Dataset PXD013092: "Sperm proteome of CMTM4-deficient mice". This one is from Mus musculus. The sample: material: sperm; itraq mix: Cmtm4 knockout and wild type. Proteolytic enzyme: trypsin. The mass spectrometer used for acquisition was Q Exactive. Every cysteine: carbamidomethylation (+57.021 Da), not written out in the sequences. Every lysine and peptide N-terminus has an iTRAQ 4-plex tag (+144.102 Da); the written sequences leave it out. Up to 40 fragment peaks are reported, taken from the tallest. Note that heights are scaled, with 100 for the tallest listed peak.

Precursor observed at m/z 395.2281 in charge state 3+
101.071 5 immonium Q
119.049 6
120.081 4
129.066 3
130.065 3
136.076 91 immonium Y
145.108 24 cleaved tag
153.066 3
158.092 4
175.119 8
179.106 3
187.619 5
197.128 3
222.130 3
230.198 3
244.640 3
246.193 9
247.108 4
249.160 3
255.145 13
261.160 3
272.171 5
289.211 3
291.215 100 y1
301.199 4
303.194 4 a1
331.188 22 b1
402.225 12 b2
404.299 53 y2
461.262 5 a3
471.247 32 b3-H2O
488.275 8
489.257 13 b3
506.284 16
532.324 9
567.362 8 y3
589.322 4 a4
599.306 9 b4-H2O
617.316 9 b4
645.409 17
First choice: WASQYLK
Confidence: confident
Alternative assignments: none in contention
Mods: only the fixed ones | Precursor error: -1.4 ppm | Backbone bonds with an ion: 6 of 6 | Protein: Endoplasmic reticulum resident protein 29 (Erp29, P57759) | Species: Mus musculus | Residues whose order the peaks leave open: none